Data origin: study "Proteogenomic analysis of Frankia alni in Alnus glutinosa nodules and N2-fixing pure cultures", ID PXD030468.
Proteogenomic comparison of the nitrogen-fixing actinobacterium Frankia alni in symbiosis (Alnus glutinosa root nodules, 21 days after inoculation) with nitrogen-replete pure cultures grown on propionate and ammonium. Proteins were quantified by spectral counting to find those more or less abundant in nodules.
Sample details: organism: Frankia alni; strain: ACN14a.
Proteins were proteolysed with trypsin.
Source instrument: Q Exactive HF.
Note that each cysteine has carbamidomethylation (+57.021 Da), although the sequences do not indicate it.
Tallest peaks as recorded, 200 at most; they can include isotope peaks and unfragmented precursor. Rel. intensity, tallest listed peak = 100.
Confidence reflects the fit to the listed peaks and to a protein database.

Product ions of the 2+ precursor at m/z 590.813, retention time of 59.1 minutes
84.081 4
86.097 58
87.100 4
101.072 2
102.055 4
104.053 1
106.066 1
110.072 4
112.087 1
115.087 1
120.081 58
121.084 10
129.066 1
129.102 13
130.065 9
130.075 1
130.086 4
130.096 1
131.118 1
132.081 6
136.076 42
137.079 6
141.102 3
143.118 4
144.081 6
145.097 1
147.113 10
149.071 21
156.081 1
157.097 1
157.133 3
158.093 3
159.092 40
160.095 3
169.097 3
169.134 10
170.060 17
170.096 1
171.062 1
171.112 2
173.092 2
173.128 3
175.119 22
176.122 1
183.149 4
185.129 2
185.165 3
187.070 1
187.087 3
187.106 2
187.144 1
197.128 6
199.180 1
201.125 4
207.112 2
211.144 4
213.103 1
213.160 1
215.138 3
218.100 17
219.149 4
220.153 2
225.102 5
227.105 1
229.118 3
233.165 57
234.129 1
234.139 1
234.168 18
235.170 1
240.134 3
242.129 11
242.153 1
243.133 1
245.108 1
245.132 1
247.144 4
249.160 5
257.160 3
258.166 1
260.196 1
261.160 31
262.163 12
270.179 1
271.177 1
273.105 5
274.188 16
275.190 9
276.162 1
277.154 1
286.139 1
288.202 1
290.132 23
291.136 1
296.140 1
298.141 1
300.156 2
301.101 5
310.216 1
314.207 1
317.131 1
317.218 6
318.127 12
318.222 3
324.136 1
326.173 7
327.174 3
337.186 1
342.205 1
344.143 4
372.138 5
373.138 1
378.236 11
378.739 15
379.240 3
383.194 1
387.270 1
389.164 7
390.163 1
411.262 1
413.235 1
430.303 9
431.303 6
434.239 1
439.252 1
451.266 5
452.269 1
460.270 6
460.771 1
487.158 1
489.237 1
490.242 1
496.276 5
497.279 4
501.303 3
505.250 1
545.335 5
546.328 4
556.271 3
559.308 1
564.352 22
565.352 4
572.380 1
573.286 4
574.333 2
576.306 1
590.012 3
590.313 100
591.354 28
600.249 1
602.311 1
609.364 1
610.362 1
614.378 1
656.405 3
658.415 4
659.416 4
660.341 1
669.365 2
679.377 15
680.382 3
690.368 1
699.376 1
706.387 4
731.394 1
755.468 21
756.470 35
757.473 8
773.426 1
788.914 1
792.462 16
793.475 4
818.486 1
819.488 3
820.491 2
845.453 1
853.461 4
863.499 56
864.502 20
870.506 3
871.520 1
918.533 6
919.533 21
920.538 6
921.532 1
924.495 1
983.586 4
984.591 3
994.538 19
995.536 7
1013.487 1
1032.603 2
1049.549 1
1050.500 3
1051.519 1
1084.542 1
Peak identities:
  175.119 y1
  288.202 y2
  451.266 y3
  564.352 y4
  679.377 y5
  792.462 y6
  863.499 y7
  994.538 y8
  318.127 b2
  389.164 b3
  158.093 y1-NH3
  271.177 y2-NH3
  434.239 y3-NH3
  290.132 a2
  300.156 int AID
  342.205 int IDL
  86.097 imm L/I
  104.053 imm M
  112.087 imm R-NH3
  136.076 imm Y
  159.092 imm W
  87.100 imm L/I isotope
  137.079 imm Y isotope
  160.095 imm W isotope
  176.122 y1 isotope
  291.136 a2 isotope
  452.269 y3 isotope
  565.352 y4 isotope
  680.382 y5 isotope
  864.502 y7 isotope
  995.536 y8 isotope
Leading candidate: WMAIDLYIR
Match probability: 0.99
Modified residues: none | Calculated monoisotopic mass: 1179.6111 Da | Bond coverage: 8 of 8 | Neutral mass: 1179.611 Da